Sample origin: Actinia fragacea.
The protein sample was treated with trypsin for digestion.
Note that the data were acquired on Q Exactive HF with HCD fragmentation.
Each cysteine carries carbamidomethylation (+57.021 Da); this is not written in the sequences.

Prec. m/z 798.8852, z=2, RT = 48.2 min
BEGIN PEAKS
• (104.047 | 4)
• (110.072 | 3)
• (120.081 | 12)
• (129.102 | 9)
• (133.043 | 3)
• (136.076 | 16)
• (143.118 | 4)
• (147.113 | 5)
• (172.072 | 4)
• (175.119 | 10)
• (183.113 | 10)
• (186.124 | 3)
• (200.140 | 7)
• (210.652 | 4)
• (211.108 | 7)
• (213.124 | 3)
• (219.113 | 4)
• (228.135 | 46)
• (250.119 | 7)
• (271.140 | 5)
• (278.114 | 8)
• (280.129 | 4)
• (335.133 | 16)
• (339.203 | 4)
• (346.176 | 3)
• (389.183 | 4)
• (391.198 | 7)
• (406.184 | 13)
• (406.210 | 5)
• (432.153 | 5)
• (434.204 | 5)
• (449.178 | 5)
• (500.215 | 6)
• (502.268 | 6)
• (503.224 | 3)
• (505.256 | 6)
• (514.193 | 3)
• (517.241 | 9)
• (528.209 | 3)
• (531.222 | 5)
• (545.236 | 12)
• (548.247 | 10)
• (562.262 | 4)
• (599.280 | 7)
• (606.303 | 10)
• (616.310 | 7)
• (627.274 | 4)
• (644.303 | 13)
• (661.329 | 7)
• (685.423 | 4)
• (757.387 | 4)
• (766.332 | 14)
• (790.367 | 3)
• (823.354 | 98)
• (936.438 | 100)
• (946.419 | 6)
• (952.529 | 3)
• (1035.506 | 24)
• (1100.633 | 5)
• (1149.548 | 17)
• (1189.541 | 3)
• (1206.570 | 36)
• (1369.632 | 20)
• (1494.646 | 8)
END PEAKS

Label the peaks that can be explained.
mz,ion
175.119,y1 +R
406.184,y3 +AC
505.256,y4 +V
606.303,y5 +T
766.332,y6 +C
823.354,y7 +G
936.438,y8 +L
1035.506,y9 +V
1149.548,y10 +N
1206.570,y11 +G
1369.632,y12 +Y
228.135,b2 +IN
391.198,b3 +Y
562.262,b5 +GN
661.329,b6 +V
1189.541,y11-17
211.108,b2-17
545.236,b5-17
644.303,b6-17
757.387,b7-17
200.140,a2
790.367,precursor-17^2+
172.072,GN internal
250.119,NY-28 internal
271.140,GNV internal
278.114,NY internal
335.133,NYG internal
434.204,YGNV internal
449.178,NYGN internal
133.043,imm. C(cam)
136.076,imm. Y

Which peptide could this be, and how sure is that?
INYGNVLGCTVACR (confidence 99%)

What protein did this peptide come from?
Sushi, von Willebrand factor type A, EGF and pentraxin domain-containing protein 1-like (LOC116298780, A0A6P8ID34, Actinia tenebrosa), residues 743 to 756.

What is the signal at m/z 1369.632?
m/z 1369.632 represents y12, namely the last 12 residues (YGNVLGCTVACR), charge 1+.